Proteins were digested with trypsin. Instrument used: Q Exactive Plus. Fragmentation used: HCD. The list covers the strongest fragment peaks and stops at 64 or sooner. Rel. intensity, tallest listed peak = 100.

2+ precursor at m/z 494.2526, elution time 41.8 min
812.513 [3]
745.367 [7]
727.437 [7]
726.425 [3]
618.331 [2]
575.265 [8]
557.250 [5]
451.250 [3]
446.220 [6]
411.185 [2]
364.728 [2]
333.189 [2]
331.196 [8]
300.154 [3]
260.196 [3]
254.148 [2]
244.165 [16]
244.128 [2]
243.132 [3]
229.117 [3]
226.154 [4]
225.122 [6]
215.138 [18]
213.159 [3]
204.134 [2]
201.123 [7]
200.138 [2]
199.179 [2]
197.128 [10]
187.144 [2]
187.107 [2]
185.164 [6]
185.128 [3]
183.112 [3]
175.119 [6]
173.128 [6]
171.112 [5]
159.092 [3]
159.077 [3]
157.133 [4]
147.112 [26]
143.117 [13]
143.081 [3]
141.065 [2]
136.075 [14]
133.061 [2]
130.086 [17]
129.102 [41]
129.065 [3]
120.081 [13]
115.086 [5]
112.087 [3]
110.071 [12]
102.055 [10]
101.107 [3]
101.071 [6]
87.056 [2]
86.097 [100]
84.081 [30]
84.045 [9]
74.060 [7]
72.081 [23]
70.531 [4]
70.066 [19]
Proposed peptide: ELGLEDSPK
Certainty: 99%
Modifications: none
Precursor mass error: -1.4 ppm
Bond coverage: 7 of 8
Neutral mass: 986.491 Da
Order taken from the database: E1-L2
What each peak is: [(70.066, "Imm-P"), (84.045, "Imm-E-H2O"), (84.081, "Imm-K-NH3"), (86.097, "Imm-L/I"), (101.107, "Imm-K"), (102.055, "a1+"), (129.102, "y1-H2O+"), (130.086, "y1-NH3+"), (143.117, "LG-CO internal"), (147.112, "y1+"), (171.112, "LG internal"), (215.138, "a2+"), (225.122, "b2-H2O+"), (226.154, "y2-H2O+"), (243.132, "b2+"), (244.165, "y2+"), (300.154, "b3+"), (331.196, "y3+"), (446.220, "y4+"), (557.250, "y5-H2O+"), (575.265, "y5+"), (745.367, "y7+")]